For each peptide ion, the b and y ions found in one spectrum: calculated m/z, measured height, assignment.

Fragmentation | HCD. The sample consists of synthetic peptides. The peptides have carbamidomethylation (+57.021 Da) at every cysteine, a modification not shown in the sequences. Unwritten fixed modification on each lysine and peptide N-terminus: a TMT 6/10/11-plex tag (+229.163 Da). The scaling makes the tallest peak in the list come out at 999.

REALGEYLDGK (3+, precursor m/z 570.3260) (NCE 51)
m=193.639 h=210 b1++; m=258.161 h=270 b2++
m=293.679 h=160 b3++; m=350.221 h=50 b4++
m=376.276 h=230 y1; m=378.732 h=230 b5++
m=386.271 h=170 b1; m=433.297 h=999 y2
m=443.253 h=320 b6++; m=515.314 h=140 b2
m=524.785 h=40 b7++; m=548.324 h=599 y3
m=586.351 h=140 b3; m=638.840 h=10 b9++
m=661.408 h=140 y4; m=699.435 h=90 b4
m=756.457 h=220 b5; m=824.472 h=40 y5
m=885.499 h=360 b6; m=1048.562 h=20 b7
m=1276.673 h=10 b9

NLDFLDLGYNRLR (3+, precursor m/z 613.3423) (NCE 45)
m=175.119 h=300 y1; m=279.677 h=20 y4++
m=288.203 h=80 y2; m=344.213 h=290 b1
m=361.209 h=20 y5++; m=389.720 h=50 y6++
m=444.304 h=10 y3; m=446.262 h=280 y7++
m=457.297 h=170 b2; m=503.775 h=10 y8++
m=558.347 h=10 y4; m=560.317 h=10 y9++
m=572.324 h=999 b3; m=633.851 h=30 y10++
m=719.393 h=290 b4; m=721.410 h=20 y5
m=778.432 h=50 y6; m=832.477 h=70 b5
m=891.516 h=40 y7; m=947.504 h=150 b6
m=1006.543 h=20 y8; m=1060.588 h=10 b7

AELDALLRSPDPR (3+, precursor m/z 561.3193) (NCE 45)
m=175.119 h=589 y1; m=272.172 h=999 y2
m=301.207 h=60 b1; m=430.250 h=90 b2
m=543.334 h=40 b3; m=556.337 h=30 b8++
m=658.361 h=250 b4; m=705.893 h=30 b11++
m=729.398 h=170 b5; m=754.420 h=30 b12++
m=842.482 h=90 b6; m=955.566 h=20 b7